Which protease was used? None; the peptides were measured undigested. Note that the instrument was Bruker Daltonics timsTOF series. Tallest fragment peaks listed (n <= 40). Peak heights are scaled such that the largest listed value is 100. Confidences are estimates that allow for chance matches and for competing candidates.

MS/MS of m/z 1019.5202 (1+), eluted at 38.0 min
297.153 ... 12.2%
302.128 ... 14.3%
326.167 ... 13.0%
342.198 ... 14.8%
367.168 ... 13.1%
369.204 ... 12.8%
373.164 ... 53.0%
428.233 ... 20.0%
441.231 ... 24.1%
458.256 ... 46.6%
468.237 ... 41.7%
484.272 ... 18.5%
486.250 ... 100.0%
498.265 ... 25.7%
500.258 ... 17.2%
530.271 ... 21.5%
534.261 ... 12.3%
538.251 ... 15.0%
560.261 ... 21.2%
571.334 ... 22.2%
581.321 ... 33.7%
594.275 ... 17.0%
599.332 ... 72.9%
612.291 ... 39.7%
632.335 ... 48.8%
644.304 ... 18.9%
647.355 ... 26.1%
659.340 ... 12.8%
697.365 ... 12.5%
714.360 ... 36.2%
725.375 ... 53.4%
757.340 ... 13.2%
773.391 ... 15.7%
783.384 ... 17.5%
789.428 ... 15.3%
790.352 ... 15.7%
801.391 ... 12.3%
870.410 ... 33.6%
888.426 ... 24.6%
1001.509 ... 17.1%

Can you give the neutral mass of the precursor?
1018.513 Da, obtained as 1 × (m/z − 1.00728).

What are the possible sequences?
TEAALLDSSL 0.99

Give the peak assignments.
b5: 486.250
b6: 599.332
b4: 373.164
a5: 458.256
b5-H2O: 468.237
b7: 714.360
b6-H2O: 581.321
b9-H2O: 870.410
y6: 647.355
b9: 888.426
a6: 571.334
b8-H2O: 783.384
precursor-H2O: 1001.509
a8: 773.391
y8: 789.428
internal LLD: 342.198
b3: 302.128
b8: 801.391